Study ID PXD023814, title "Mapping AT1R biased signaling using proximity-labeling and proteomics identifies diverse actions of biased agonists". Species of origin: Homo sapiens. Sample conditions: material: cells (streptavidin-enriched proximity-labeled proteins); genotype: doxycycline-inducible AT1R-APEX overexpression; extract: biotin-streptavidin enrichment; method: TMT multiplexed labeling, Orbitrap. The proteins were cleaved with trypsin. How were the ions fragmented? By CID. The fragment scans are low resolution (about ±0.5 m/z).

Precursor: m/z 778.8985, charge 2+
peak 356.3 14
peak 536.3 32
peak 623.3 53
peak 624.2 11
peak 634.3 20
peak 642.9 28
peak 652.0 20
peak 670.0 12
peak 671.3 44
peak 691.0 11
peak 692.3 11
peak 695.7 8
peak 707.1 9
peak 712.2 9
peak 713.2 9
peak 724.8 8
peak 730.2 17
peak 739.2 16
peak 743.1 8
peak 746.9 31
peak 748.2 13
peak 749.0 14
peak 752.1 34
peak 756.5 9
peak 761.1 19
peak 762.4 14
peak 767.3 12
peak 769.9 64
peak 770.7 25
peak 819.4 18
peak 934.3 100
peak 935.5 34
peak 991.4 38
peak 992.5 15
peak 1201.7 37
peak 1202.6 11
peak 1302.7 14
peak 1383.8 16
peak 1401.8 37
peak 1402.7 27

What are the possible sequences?
(+229.16)-EQFGQDGPITVH [confident, 99%]

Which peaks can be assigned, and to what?
356.3 y3, 623.3 y6, 624.2 y6 13C, 634.3 b3, 769.9 precursor-H2O(2+), 819.4 b5, 934.3 b6, 935.5 b6 13C, 991.4 b7, 992.5 b7 13C, 1201.7 b9, 1202.6 b9 13C, 1302.7 b10, 1401.8 b11, 1402.7 b11 13C

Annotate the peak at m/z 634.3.
m/z 634.3 represents b3, namely the first 3 residues (EQF), charge 1+.

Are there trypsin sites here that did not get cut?
There are none.

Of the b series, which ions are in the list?
b3, b5, b6, b7, b9, b10 and b11.